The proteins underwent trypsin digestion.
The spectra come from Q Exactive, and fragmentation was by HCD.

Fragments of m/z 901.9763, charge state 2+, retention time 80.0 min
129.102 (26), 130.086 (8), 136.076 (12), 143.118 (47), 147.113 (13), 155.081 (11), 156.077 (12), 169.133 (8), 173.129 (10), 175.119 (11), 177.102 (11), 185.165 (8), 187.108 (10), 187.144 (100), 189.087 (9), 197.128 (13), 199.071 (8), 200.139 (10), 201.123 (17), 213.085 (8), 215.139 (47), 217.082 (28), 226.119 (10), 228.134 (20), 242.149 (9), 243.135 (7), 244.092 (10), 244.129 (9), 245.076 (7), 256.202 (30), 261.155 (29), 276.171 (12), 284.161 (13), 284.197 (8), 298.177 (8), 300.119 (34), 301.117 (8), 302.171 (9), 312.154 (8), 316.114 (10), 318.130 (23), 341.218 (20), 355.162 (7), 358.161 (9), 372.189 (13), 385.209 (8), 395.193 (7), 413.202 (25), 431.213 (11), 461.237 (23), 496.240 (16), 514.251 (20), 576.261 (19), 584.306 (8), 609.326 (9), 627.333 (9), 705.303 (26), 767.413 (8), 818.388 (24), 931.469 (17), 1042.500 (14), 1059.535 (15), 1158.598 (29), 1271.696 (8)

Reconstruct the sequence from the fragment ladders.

Neutral precursor mass: 1801.938 Da, from m/z 901.9763 at charge 2+.

The y-ion series, read from the C-terminus, with a start of 19.018 (water plus a proton):
y1 147.113: +128.095 = K
y2 261.155: +114.042 = N
y4 461.237: +200.082 = a gap consistent with A + E
y5 576.261: +115.024 = D
y6 705.303: +129.042 = E
y7 818.388: +113.085 = L/I
y8 931.469: +113.081 = L/I
y9 1059.535: +128.066 = Q
y10 1158.598: +99.063 = V
Whole peptide (MH+) minus the last y ion: 644.35 = an unread stretch

The b ions, taken from the N-terminus, build up from a proton (1.007):
b2 215.139: +214.132 = a gap consistent with L/I + T
b3 302.171: +87.032 = S
b4 431.213: +129.042 = E

Between the cleavages of b 431.213 and y 1158.598, by the precursor mass: 214.14 = a gap consistent with L/I + T

That gives [214.132 Da]SE[214.14 Da]VQLLED[200.082 Da]NK; these steps do not settle the rest. L is written for L/I.

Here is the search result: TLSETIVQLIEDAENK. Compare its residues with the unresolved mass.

- TL: calculated 214.132, observed 214.132
- TI: calculated 214.132, observed 214.14
- AE: calculated 200.080, observed 200.082
Calculated mass 1801.931 Da; observed 1801.938 Da.

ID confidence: 99%
Peak labels:
187.144 → a2
215.139 → b2
300.119 → internal SET-H2O
1158.598 → y10
261.155 → y2
217.082 → internal SE
129.102 → y1-H2O
705.303 → y6
413.202 → b4-H2O
818.388 → y7
318.130 → internal SET
461.237 → y4
228.134 → internal VQ
514.251 → b5-H2O
341.218 → internal IVQ
576.261 → y5
931.469 → y8
201.123 → internal LS
1059.535 → y9
1042.500 → y9-NH3
147.113 → y1
197.128 → b2-H2O
284.161 → b3-H2O
372.189 → y3-H2O
431.213 → b4
173.129 → internal LS-CO
200.139 → internal VQ-CO
316.114 → internal EDA
244.092 → internal EN
242.149 → internal QL
302.171 → b3
244.129 → y2-NH3
189.087 → internal SE-CO
358.161 → internal IED
627.333 → b6-H2O
130.086 → y1-NH3
199.071 → internal SE-H2O
245.076 → internal ED
243.135 → internal IE